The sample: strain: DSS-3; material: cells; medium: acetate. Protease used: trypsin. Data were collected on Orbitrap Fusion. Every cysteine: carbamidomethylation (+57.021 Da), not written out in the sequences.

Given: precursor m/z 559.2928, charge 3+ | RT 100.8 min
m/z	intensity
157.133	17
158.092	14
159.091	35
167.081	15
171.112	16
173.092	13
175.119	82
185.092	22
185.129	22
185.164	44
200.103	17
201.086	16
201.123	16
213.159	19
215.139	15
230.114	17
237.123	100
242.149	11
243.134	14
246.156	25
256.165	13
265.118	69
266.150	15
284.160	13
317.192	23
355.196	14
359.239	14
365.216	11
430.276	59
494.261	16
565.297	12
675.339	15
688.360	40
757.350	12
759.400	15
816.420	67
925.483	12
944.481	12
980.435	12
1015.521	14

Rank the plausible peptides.
1. TYIPSVAQGAEEALAR (prob. 0.99)

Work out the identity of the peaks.
237.123: a2
175.119: y1
265.118: b2
816.420: y8
430.276: y4
688.360: y6
246.156: y2
185.092: internal PS
185.129: internal AL
200.103: internal AQ
157.133: internal AL-CO
201.086: internal AE
171.112: internal VA
266.150: internal PSV-H2O
759.400: y7
167.081: internal PS-H2O
158.092: y1-NH3
359.239: y3
1015.521: y10
355.196: internal PSVA
256.165: internal ALA
173.092: internal AE-CO
284.160: internal PSV
944.481: y9

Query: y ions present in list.
y1, y2, y3, y4, y6, y7, y8, y9 and y10.

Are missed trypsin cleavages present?
No.